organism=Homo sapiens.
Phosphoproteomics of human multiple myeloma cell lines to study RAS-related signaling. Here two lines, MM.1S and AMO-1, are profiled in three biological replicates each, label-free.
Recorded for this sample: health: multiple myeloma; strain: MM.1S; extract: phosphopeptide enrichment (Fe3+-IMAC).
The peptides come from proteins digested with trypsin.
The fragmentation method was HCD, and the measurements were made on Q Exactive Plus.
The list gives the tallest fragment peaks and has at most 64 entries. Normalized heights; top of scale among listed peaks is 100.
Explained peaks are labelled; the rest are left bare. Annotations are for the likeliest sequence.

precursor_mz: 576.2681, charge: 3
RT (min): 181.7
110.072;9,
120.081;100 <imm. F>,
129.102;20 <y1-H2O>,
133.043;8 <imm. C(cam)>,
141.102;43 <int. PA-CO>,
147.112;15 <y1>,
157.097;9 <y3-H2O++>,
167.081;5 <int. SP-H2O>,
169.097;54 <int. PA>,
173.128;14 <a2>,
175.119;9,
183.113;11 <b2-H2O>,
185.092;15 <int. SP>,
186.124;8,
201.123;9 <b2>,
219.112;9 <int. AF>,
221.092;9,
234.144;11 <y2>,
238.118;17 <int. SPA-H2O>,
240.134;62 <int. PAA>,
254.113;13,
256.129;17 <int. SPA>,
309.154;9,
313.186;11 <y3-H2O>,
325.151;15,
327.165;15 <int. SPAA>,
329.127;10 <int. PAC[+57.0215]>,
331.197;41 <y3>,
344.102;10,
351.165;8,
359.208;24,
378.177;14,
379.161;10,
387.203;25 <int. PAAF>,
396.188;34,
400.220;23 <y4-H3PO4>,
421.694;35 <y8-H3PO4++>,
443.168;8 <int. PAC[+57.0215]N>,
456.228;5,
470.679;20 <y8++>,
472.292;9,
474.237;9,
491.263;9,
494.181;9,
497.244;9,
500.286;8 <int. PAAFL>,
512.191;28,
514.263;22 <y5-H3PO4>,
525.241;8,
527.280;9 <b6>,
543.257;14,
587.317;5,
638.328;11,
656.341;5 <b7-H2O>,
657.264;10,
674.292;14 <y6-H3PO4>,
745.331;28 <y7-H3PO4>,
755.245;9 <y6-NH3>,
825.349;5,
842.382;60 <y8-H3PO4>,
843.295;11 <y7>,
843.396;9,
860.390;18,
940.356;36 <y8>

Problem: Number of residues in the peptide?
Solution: 16 amino acid residues.

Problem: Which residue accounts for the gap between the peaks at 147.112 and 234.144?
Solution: Peak-to-peak difference 87.032; matches serine (S), residue mass 87.032.

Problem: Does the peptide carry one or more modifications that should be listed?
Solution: Yes, modified as follows: carbamidomethylation on C11 and phosphorylation on S13.

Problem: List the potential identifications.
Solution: LSSPAAFLPAC[+57.0215]NS[+79.9663]PSK [very strong, 99%]

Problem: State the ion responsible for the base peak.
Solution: m/z 120.081 represents imm. F, namely the immonium ion of phenylalanine.

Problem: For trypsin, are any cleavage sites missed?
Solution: Zero.

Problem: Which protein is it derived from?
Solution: C2 domain-containing protein 5 (C2CD5, Q86YS7), residues 248 to 263.

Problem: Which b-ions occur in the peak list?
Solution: b2 and b6.